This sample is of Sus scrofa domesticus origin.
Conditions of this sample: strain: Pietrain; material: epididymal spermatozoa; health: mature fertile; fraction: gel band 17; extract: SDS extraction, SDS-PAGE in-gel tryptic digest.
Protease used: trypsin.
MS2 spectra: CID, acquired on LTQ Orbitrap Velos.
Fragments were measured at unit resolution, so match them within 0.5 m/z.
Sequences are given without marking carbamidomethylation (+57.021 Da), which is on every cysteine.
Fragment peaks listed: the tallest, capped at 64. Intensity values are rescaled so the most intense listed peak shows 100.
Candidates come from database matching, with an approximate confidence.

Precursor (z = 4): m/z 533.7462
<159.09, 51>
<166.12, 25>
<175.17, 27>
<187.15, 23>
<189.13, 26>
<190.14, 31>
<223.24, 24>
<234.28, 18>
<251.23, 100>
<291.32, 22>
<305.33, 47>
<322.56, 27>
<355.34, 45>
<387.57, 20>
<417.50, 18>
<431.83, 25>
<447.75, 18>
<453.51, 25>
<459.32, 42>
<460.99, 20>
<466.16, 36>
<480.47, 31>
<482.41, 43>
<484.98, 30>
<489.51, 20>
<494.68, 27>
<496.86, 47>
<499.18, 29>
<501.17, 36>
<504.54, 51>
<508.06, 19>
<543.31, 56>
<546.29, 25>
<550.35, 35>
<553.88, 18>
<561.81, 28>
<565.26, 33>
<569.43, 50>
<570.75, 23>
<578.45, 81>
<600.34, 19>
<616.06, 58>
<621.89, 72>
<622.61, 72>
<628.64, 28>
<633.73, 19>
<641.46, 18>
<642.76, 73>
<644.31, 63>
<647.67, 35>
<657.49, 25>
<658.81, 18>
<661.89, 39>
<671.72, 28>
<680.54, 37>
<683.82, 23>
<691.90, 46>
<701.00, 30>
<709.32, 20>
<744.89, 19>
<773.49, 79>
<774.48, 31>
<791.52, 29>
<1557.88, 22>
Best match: LHCAGRPLSYWM(ox)TGCHLG (very high)
Precursor error: +0.3 ppm
Matched intensity: 29%
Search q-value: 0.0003
Source protein: Lysozyme like 6 (LYZL6, A0A8D0MBH6)
Position in protein: 131-148
Measured neutral mass: 2130.956 Da
Order taken from the database: L1-H2, C3-A4, G5-L8, G14-H16, L17-G18
Interpreted peaks: y2 +LG = 189.13, y5 +GCH = 543.31, y6 +T = 644.31, y7 +M(ox) = 791.52, y8²⁺ +W = 489.51, y9²⁺ +Y = 570.75, b2 +LH = 251.23, b4 +CA = 482.41, b8²⁺ = 453.51, b9²⁺ +S = 496.86, b10²⁺ +Y = 578.45, b11²⁺ +W = 671.72, b12²⁺ +M(ox) = 744.89, y9-H2O²⁺ = 561.81, a2 = 223.24, immonium W = 159.09